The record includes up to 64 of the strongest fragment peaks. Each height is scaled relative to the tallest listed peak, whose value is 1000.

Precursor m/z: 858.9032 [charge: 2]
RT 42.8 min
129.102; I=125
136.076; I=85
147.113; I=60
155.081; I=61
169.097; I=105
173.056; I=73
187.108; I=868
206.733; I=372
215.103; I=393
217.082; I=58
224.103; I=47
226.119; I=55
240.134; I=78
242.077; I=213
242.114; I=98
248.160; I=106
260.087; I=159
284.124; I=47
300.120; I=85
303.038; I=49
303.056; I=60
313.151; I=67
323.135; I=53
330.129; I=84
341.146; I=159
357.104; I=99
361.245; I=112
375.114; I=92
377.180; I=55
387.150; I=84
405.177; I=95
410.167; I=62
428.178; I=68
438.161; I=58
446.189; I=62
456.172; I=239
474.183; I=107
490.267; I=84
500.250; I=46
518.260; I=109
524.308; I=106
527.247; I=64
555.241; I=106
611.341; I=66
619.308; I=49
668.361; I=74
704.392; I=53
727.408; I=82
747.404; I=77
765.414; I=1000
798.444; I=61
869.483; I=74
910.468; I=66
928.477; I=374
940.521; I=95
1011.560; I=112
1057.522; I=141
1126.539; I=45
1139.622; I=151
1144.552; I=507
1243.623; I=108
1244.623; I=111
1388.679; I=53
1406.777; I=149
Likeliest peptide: DVDGSVSEYPGSYLTK - confident
Modifications: none; Formula: C75H113N17O29; Share of listed intensity explained: 70%; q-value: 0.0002; Organism: Homo sapiens; Cleavage: one end was not made by the enzyme; Residues the ladder does not order: D1-V2
Marked peaks:
129.102; I=125 y1-H2O
136.076; I=85 imm. Y
147.113; I=60 y1
155.081; I=61 internal-PG
169.097; I=105 n/a
173.056; I=73 internal-DG
187.108; I=868 a2
206.733; I=372 n/a
215.103; I=393 b2
217.082; I=58 internal-SE
224.103; I=47 internal-PGS-H2O
226.119; I=55 n/a
240.134; I=78 n/a
242.077; I=213 internal-DGS-H2O
242.114; I=98 internal-PGS
248.160; I=106 y2
260.087; I=159 internal-DGS
284.124; I=47 n/a
300.120; I=85 n/a
303.038; I=49 n/a
303.056; I=60 n/a
313.151; I=67 n/a
323.135; I=53 n/a
330.129; I=84 b3
341.146; I=159 n/a
357.104; I=99 n/a
361.245; I=112 y3
375.114; I=92 n/a
377.180; I=55 n/a
387.150; I=84 b4
405.177; I=95 internal-YPGS
410.167; I=62 n/a
428.178; I=68 n/a
438.161; I=58 n/a
446.189; I=62 a5
456.172; I=239 b5-H2O
474.183; I=107 b5
490.267; I=84 n/a
500.250; I=46 n/a
518.260; I=109 internal-PGSYL
524.308; I=106 y4
527.247; I=64 n/a
555.241; I=106 b6-H2O
611.341; I=66 y5
619.308; I=49 internal-PGSYLT
668.361; I=74 y6
704.392; I=53 n/a
727.408; I=82 n/a
747.404; I=77 y7-H2O
765.414; I=1000 y7
798.444; I=61 n/a
869.483; I=74 n/a
910.468; I=66 y8-H2O
928.477; I=374 y8
940.521; I=95 n/a
1011.560; I=112 n/a
1057.522; I=141 y9
1126.539; I=45 y10-H2O
1139.622; I=151 n/a
1144.552; I=507 y10
1243.623; I=108 y11
1244.623; I=111 y11 iso1
1388.679; I=53 n/a
1406.777; I=149 n/a

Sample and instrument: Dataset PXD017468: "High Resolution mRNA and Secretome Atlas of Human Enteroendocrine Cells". Sample species: Homo sapiens. Recorded for this sample: material: organoid conditioned medium; treatment: forskolin; dose: 10 µM; time: 24 h secretion after 5 days differentiation; extract: 10 kDa filtrate, endogenous peptides. Proteins were subjected to digestion with trypsin. The spectra come from Q Exactive HF, and fragmentation was by HCD.